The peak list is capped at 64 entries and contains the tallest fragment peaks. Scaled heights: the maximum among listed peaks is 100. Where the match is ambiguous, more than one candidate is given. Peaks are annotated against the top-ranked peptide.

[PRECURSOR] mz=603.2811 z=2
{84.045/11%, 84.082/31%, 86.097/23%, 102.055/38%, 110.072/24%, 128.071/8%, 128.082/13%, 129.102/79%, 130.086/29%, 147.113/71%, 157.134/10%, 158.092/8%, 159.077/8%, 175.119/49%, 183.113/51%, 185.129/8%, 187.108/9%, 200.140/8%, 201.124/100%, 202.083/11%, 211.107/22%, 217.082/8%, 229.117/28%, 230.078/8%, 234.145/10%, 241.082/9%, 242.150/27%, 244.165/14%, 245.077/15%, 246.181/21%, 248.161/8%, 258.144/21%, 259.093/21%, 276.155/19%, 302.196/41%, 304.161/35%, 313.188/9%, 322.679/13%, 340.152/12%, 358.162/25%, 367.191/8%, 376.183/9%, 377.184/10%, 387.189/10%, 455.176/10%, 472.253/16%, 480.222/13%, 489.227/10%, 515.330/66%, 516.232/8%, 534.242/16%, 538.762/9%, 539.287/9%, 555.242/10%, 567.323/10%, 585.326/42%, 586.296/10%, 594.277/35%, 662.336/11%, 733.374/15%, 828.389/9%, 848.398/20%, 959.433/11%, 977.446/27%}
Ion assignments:
mz,ion
84.045,imm E-H2O
84.082,imm K-NH3
102.055,a1
129.102,y1-H2O
130.086,y1-NH3
147.113,y1
200.140,int. AK
201.124,a2
211.107,b2-H2O
217.082,int. ED-CO
229.117,b2
241.082,int. EE-H2O
245.077,int. ED
258.144,y2-H2O
259.093,int. EE
276.155,y2
340.152,b3-H2O
358.162,b3
367.191,y6^2+
387.189,y3-H2O
455.176,b4-H2O
480.222,y8-H2O^2+
489.227,y8^2+
516.232,y4-H2O
534.242,y4
538.762,y9^2+
594.277,precursor-H2O^2+
662.336,y5
733.374,y6
848.398,y7
959.433,y8-H2O
977.446,y8
Interpretation: EVEDAKEEEK (99%)
Modified residues: none
Molecular formula: C49H80N12O23
Monoisotopic mass: 1204.5459 Da
Backbone bonds with an ion: 8 of 9
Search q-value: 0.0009
Protein match: Trans-Golgi network integral membrane protein 2 (tgn-38, G5EFW0)
Residues: 136-145
Measured neutral mass: 1204.548 Da

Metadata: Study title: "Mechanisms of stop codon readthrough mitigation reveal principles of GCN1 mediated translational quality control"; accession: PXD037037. Organisms in this study: Caenorhabditis elegans and Homo sapiens. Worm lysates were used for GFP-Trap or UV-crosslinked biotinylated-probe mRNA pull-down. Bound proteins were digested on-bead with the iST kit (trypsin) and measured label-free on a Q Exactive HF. Protease: trypsin. Tandem mass spectra were obtained on Q Exactive HF by means of HCD fragmentation.